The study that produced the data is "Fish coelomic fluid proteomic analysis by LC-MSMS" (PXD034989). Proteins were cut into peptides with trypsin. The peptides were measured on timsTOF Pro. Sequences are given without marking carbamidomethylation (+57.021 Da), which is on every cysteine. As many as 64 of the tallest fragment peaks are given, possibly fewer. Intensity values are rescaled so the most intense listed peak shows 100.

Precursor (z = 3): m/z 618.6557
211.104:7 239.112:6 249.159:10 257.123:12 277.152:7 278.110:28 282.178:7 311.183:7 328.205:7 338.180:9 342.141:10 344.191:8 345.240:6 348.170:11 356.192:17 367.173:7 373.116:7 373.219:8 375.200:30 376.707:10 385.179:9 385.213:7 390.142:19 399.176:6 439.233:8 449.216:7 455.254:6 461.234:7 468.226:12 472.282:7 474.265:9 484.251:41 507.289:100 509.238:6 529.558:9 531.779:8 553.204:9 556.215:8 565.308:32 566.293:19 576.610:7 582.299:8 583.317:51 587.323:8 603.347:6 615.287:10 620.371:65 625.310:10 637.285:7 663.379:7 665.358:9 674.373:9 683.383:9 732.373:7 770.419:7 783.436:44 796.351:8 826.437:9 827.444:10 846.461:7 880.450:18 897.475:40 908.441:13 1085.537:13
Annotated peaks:
507.289 → y4
620.371 → y5 +I
783.436 → y6 +Y
897.475 → y7 +N
1085.537 → y9 +GM
356.192 → b3 +VQQ
484.251 → b4 +Q
583.317 → b5 +V
826.437 → b8 +VSG
603.347 → y5-NH3
880.450 → y7-NH3
211.104 → b2-NH3
338.180 → b3-H2O
565.308 → b5-H2O
566.293 → b5-NH3
665.358 → b6-NH3
249.159 → YI-CO internal
257.123 → QQ internal
277.152 → YI internal
278.110 → NY internal
375.200 → IFN internal
385.179 → QQQ internal
390.142 → SGMN internal
474.265 → IFNV internal
Proposed sequence: VQQQVVSGMNYIFNVK [0.99]
Modified residues: none | Monoisotopic mass: 1852.9506 Da | Error: -2.8 ppm | Explained intensity: 65% | Bonds covered: 9 of 15 | Source protein: Cystatin-like (LOC113107348, A0A6P6Q021) | Position in protein: 64-79 | Precursor neutral mass: 1852.945 Da | Order not fixed by the main ion series: V1-Q3, V6-S7, F13-K16